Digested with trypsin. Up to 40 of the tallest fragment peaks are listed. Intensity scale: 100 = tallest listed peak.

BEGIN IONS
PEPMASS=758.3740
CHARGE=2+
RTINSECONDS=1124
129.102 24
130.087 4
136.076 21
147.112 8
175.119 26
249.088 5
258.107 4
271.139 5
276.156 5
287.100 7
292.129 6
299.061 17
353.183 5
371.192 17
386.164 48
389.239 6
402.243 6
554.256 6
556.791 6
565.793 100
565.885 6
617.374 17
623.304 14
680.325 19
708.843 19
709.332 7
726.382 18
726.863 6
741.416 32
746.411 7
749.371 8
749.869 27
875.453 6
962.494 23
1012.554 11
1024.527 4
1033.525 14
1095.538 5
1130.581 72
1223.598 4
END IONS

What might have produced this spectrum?
#1 VGNDPASEESKNLR (confident)

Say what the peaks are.
a2 129.102
y1 175.119
b3 271.139
internal GND 287.100
b4 386.164
y3 402.243
b6 554.256
y10-H2O^2 556.791
y10^2 565.793
y5 617.374
y11^2 623.304
y12^2 680.325
y13^2 708.843
y6 746.411
precursor-H2O^2 749.371
precursor-NH3^2 749.869
y7 875.453
y8 962.494
y9 1033.525
y10 1130.581

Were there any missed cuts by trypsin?
The missed-cleavage count is 1, with no cut after K11.